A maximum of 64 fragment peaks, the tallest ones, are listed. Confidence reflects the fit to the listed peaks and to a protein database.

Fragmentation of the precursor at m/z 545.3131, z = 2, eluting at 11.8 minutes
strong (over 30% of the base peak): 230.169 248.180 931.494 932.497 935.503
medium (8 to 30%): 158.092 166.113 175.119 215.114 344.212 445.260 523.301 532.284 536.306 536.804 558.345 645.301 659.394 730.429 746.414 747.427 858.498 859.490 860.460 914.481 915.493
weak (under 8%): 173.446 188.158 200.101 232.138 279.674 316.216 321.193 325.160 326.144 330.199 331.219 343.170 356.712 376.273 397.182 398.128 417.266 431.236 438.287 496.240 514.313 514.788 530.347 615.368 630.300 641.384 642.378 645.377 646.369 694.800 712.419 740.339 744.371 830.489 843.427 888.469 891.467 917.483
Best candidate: [TMT6plex]-NTITAQGR [99%]
Formula: C42[13C]4H81N14[15N]O15
Monoisotopic mass: 1088.6141 Da
Mass error: -2.3 ppm
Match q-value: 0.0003
Precursor neutral mass: 1088.612 Da
Peaks accounted for:
- y(1) +R, 175.119
- y(2) +G, 232.138
- y(4) +AQ, 431.236
- y(5) +T, 532.284
- y(7) +TI, 746.414
- b(1) +[TMT6plex]-N, 344.212
- b(2) +T, 445.260
- b(3) +I, 558.345
- b(4) +T, 659.394
- b(5) +A, 730.429
- y(1)-NH3, 158.092
- y(2)-NH3, 215.114
- y(3)-NH3, 343.170
- b(4)-H2O, 641.384
- b(5)-H2O, 712.419
- a(1), 316.216
- a(2), 417.266
- a(3), 530.347
- parent-H2O++, 536.306
- parent-NH3++, 536.804
- int. AQ, 200.101
- tag ion, 230.169

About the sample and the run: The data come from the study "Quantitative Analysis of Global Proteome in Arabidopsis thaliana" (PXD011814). The analysed material came from Arabidopsis thaliana. Experimental condition: material: seedling. Cleaved with trypsin. Mass spectrometer Q Exactive, fragmentation HCD.